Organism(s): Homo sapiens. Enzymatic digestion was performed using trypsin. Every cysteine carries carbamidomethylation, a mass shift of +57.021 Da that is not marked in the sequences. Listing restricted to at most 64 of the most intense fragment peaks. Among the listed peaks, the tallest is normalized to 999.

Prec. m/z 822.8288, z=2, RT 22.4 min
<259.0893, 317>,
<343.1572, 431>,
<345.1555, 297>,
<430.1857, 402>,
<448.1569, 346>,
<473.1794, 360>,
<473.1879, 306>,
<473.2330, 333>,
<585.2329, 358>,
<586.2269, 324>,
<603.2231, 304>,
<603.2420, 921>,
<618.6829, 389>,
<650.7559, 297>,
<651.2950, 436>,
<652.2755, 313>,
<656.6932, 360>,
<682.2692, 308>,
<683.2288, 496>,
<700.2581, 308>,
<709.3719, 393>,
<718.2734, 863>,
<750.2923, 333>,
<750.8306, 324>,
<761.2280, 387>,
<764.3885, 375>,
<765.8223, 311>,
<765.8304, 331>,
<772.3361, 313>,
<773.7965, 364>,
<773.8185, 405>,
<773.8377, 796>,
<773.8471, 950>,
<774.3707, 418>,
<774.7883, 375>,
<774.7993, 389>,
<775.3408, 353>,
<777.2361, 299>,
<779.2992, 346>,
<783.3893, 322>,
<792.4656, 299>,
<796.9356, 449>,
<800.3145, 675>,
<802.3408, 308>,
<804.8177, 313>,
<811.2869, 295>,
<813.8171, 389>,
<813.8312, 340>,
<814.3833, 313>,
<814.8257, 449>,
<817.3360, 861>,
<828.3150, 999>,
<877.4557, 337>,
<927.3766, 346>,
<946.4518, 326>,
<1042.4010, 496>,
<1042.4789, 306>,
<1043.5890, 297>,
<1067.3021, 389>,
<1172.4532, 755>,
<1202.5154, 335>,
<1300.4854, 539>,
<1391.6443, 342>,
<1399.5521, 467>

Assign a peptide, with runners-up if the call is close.
MNVEEDVQEEQS[Phospho]K
Match confidence: 99%
Other contenders: -

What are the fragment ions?
259.0893 = internal EE | 343.1572 = internal NVE | 345.1555 = b3 | 473.1879 = internal VEED | 473.2330 = y4-H3PO4 | 585.2329 = b5-H2O | 586.2269 = y9^2 | 603.2420 = b5 | 650.7559 = y10^2 | 651.2950 = y11-H3PO4^2 | 683.2288 = y5-NH3 | 700.2581 = y5 | 718.2734 = b6 | 773.8377 = precursor-H3PO4^2 | 800.3145 = b7-NH3 | 811.2869 = y6-NH3 | 813.8171 = precursor-H2O^2 | 817.3360 = b7 | 828.3150 = y6 | 927.3766 = y7 | 1042.4010 = y8 | 1202.5154 = y10-H3PO4 | 1300.4854 = y10 | 1399.5521 = y11